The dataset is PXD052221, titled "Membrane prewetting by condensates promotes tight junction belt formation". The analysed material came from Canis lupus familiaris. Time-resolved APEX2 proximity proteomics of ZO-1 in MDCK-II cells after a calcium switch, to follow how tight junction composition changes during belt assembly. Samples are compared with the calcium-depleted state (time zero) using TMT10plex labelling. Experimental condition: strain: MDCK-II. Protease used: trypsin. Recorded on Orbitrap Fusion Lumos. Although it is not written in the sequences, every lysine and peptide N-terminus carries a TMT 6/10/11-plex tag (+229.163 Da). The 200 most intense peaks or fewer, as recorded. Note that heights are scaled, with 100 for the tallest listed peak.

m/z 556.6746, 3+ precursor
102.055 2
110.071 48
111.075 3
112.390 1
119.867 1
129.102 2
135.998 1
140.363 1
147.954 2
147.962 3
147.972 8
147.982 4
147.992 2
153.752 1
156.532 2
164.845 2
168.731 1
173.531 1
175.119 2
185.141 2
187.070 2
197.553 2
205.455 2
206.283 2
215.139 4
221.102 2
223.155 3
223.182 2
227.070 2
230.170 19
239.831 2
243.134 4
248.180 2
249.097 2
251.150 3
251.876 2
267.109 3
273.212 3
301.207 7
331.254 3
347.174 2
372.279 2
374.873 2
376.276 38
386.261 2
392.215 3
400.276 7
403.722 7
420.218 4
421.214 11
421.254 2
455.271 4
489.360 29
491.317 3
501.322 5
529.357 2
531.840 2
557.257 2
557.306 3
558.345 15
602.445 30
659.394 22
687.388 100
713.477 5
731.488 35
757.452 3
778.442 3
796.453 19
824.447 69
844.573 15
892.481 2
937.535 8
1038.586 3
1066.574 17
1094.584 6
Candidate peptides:
  AVTGEHLELLK - 0.99
Mods: only the fixed ones
Mass error: -0.2 ppm
Share of listed intensity explained: 83%
Cleavages seen: 10 of 10
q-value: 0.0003
Protein match: Aprataxin (APTX, P61797)
Residues: 215-225
Measured neutral mass: 1667.002 Da
Stretches of unproven order: none
Fragment ions:
y1: 376.276
y2: 489.360
y3: 602.445
y4: 731.488
y5: 844.573
y6 2+: 491.317
b1: 301.207
b2: 400.276
b3: 501.322
b4: 558.345
b5: 687.388
b6: 824.447
b7: 937.535
b8: 1066.574
y4-H2O: 713.477
b6-H2O 2+: 403.722
a1: 273.212
a2: 372.279
a5: 659.394
a6: 796.453
a8: 1038.586
int. GE: 187.070
int. LE-CO: 215.139
int. HL-CO: 223.155
int. LE: 243.134
int. EH-H2O: 249.097
int. HL: 251.150
int. EH: 267.109
immonium E: 102.055
immonium H: 110.071
cleaved tag: 230.170
immonium H isotope: 111.075